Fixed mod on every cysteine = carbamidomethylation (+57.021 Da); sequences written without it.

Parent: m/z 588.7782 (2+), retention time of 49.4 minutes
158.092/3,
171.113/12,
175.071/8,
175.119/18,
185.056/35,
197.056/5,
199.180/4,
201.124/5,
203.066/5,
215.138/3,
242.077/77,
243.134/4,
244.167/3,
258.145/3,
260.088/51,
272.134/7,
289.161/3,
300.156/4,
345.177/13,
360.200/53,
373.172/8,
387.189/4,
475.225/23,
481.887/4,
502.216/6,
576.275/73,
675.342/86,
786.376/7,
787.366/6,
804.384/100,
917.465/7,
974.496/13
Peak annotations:
  158.092 y1-NH3
  171.113 internal GL
  175.071 a2
  175.119 y1
  185.056 b2-H2O
  201.124 internal VT
  203.066 b2
  215.138 internal LE-CO
  242.077 b3-H2O
  243.134 internal LE
  258.145 internal SGL
  260.088 b3
  272.134 y2-NH3
  289.161 y2
  300.156 internal GLE
  345.177 a4
  360.200 y3
  373.172 b4
  387.189 internal SGLE
  475.225 y4
  502.216 b5
  576.275 y5
  675.342 y6
  786.376 y7-H2O
  787.366 y7-NH3
  804.384 y7
  917.465 y8
  974.496 y9
Putative peptide: DSGLEVTDANR
Confidence: confident, 99%
PTMs: none; Formula: C46H77N15O21; Precursor error: +0.0 ppm; Matched intensity: 97%; Protein match: 3-oxoacyl-[acyl-carrier-protein] synthase 2 (fabF1, G3XDA2); Residues: 88-98; Measured neutral mass: 1175.542 Da; Stretches of unproven order: D1-S2

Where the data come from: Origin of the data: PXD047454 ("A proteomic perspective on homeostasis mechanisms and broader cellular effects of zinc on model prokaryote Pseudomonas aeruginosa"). Species: Pseudomonas aeruginosa PAO1. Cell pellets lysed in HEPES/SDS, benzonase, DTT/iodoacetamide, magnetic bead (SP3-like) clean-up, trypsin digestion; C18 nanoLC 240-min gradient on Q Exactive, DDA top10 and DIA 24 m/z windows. Recorded for this sample: material: cells; medium: M9 minimal medium; time: 16 h (mid-log phase). Proteolysis: trypsin. These spectra were measured on Q Exactive.